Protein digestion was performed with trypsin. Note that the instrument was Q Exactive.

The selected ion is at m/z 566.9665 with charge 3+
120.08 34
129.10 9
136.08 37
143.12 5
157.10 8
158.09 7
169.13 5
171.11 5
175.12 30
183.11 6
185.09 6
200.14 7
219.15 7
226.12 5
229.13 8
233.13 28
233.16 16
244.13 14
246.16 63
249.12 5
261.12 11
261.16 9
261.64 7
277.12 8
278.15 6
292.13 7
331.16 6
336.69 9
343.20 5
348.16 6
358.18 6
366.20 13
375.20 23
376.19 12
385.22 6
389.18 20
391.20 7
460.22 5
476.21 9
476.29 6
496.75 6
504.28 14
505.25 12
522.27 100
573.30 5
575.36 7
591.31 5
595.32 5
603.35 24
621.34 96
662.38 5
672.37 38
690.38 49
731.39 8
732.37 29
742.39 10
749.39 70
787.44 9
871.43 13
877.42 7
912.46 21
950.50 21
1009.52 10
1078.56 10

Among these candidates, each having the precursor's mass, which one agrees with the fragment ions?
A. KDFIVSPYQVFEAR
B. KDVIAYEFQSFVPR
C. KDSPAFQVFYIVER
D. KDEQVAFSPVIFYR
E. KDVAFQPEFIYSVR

A. How many b and y ions does each candidate match? 17 for A, 6 for B, 3 for C, 2 for D and 3 for E.

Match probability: 99%
Fragment annotation:
  522.27 y4
  621.34 y5
  749.39 y6
  246.16 y2
  690.38 b6
  672.37 b6-H2O
  136.08 immonium Y
  120.08 immonium F
  175.12 y1
  732.37 y6-NH3
  233.13 internal-PY-CO
  603.35 b5
  375.20 y3
  912.46 y7
  950.50 b8
  389.18 internal-PYQ
  233.16 internal-FI-CO
  504.28 b4
  244.13 b2
  366.20 y6-H2O^2
  376.19 internal-DFI
  261.12 internal-PY
  1078.56 b9
  1009.52 y8
  261.16 internal-FI
  787.44 b7
  336.69 b6-H2O^2
  476.21 internal-SPYQ
  277.12 internal-FE
  229.13 y2-NH3
  731.39 y6-H2O
  157.10 internal-SP-CO
  391.20 b3
  158.09 y1-NH3
  292.13 internal-YQ
  261.64 y4^2
  185.09 internal-SP
  358.18 y3-NH3
  476.29 a4
  496.75 y8-NH3^2
  385.22 b7-H2O^2
  348.16 internal-SPY
  249.12 internal-FE-CO
  226.12 b2-H2O